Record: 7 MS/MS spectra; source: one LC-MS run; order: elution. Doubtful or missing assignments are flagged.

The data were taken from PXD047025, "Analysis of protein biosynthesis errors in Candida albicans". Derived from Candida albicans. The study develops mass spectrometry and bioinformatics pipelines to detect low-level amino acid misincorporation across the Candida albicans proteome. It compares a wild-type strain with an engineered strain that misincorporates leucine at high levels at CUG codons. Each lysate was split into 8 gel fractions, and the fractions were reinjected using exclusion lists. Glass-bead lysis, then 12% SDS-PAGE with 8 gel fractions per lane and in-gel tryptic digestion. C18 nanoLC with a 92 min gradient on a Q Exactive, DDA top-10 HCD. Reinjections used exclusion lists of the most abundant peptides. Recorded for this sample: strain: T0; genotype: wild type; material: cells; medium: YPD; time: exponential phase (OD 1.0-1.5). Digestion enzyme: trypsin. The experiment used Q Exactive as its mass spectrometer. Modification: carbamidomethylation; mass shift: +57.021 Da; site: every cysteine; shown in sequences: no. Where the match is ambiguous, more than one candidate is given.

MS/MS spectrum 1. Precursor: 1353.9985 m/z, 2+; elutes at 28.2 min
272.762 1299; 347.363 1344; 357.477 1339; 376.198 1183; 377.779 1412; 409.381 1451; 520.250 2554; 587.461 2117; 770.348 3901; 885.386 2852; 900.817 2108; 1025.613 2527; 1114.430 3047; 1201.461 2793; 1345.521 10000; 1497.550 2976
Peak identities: 376.20: y3 +SNR; 520.25: y5 +GS; 770.35: y7 +SY; 885.39: y8 +D; 1114.43: y10 +ND; 1201.46: y11 +S; 1345.52: y13 +GS
Hits:
* GNDSYGSSNDDSYGSSNDDSYGSSNR [very likely, 90%]

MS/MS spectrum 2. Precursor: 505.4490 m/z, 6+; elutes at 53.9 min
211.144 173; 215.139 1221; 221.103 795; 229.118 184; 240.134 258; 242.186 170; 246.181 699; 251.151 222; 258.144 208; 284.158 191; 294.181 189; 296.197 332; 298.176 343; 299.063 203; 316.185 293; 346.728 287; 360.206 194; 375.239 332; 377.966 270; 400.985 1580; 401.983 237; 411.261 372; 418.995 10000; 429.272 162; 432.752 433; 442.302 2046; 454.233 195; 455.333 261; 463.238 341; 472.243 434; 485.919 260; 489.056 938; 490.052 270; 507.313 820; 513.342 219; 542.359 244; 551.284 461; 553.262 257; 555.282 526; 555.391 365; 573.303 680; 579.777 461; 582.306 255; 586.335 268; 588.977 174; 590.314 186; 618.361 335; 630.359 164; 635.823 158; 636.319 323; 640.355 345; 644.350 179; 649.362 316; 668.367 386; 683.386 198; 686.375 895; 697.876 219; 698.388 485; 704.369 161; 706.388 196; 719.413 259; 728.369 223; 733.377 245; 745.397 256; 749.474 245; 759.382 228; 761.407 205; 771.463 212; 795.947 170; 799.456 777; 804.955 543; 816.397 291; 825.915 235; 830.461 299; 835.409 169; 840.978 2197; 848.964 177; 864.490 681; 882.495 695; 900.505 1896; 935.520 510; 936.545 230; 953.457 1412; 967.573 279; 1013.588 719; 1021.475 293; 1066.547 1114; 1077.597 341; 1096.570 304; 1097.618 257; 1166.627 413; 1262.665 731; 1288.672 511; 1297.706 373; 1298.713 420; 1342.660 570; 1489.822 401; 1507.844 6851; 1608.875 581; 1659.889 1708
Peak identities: 246.18: y2 +VK; 442.30: y4 +PV; 555.39: y5 +L; 346.73: y6²⁺ +H; 749.47: y7 +G; 375.24: y7²⁺; 215.14: b2 +TL; 316.19: b3 +T; 429.27: b4 +I; 542.36: b5 +I; 298.18: b3-H2O; 411.26: b4-H2O
Hits:
* TLTIIK[Acetyl]DDITLSTPLHM[Oxidation]AAANGHLPVVK [very likely, 90%]

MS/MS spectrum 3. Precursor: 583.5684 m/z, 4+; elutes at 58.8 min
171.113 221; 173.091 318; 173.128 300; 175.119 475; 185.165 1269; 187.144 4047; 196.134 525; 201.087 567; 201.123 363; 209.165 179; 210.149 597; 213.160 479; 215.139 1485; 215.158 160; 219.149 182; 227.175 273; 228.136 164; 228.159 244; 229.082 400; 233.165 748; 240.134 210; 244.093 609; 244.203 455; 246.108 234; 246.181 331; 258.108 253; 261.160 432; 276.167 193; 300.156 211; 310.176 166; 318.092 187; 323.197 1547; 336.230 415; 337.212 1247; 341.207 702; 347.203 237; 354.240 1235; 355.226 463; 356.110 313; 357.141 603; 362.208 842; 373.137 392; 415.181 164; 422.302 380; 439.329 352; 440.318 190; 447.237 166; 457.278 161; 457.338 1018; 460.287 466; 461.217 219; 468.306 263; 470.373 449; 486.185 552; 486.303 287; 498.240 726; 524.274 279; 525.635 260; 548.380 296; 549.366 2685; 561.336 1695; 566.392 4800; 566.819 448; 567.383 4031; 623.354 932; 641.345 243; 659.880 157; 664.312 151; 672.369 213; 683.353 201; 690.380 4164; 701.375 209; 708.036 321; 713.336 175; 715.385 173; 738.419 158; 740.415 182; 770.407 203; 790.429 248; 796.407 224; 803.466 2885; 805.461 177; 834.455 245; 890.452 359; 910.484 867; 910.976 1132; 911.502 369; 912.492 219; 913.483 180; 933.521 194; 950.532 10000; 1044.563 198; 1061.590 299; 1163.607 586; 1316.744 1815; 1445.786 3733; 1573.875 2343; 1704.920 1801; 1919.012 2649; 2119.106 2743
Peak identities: 175.12: y1 +R; 276.17: y2 +T; 486.30: y4 +PL; 1061.59: y9; 566.82: y10²⁺ +A; 623.35: y11²⁺ +L; 1316.74: y12 +A; 1445.79: y13 +E; 1573.88: y14 +K; 1704.92: y15 +M; 910.48: y16²⁺ +D; 1919.01: y17 +V; 683.35: y18³⁺ +E; 2119.11: y19 +A; 213.16: b2 +LV; 1044.56: y9-NH3; 185.17: a2; 300.16: int. VAE; 415.18: int. AEVD
Hits:
* LVAEVDMKEALASGQFRPLTR [near certain, 99%]
Likely co-fragmented peptide: TIFLETLATR/2 at m/z 582.84, with 215.14: b2; 347.20: y3; 362.21: b3; 460.29: y4; 561.34: y5; 690.38: y6; 803.47: y7; 950.53: y8

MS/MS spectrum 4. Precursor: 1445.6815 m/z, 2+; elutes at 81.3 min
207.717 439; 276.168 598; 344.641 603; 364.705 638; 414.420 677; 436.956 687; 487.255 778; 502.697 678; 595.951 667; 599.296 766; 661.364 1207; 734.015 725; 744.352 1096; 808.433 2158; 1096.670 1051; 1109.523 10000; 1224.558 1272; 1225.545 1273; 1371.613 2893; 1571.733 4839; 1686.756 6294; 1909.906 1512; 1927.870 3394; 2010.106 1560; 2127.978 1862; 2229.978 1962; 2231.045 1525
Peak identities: 276.17: y2 +TR; 661.36: y6; 808.43: y7 +F; 1109.52: y10 +GED; 1224.56: y11 +D; 1371.61: y12 +F; 1571.73: y14 +SL; 1686.76: y15 +D; 2229.98: b21; 744.35: b8-H2O
Hits:
* SLSSGTQTTVEIDSLFDGEDFSANITR [very likely, 90%]

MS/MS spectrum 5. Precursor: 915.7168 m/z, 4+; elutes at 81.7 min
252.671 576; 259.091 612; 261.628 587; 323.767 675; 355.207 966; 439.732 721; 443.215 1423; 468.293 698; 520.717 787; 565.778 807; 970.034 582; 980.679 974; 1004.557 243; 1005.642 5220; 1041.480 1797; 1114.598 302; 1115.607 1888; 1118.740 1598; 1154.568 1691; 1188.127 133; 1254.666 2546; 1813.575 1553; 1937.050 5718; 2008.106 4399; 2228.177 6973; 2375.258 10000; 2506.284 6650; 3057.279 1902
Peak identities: 355.21: y3 +AHK; 468.29: y4 +L; 1005.64: y9; 1118.74: y10 +L; 1937.05: y17; 2008.11: y18 +A; 1004.56: y18²⁺; 2228.18: y20 +GY; 1114.60: y20²⁺; 2375.26: y21 +F; 1188.13: y21²⁺; 2506.28: y22 +M; 443.22: b4; 1041.48: b11; 1154.57: b12 +I; 259.09: int. EE
Hits:
* ALEELGAGDQGIMFGYATDETDEKLPLTILLAHK [very likely, 90%]

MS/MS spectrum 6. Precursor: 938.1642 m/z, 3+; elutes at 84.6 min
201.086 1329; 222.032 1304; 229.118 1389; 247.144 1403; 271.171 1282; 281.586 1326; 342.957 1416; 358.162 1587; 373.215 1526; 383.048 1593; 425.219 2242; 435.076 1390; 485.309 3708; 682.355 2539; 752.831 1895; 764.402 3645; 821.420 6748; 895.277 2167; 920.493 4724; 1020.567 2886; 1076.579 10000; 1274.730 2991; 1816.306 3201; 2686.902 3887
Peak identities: 373.22: y3 +TPR; 764.40: y6 +YVE; 821.42: y7 +G; 920.49: y8 +V; 1076.58: y10 +GV; 1274.73: y12 +VV; 229.12: b2 +EV; 682.36: b7-H2O; 201.09: int. EA
Hits:
* EVVEAATVVDTPPMVVVGVVGYVETPR [very likely, 90%]

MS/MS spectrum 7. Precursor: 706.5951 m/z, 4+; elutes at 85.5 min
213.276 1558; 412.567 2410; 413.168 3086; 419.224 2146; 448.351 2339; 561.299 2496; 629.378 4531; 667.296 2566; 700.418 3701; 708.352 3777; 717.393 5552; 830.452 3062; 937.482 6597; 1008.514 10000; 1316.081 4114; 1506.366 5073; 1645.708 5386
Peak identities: 717.39: y6; 937.48: y8 +GY; 1008.51: y9 +A; 413.17: b4; 708.35: b7-H2O
Hits:
* DPEAISLAWSADGQNLFAGYTDNVIR [toss-up, 60%]
* none of these [toss-up, 40%]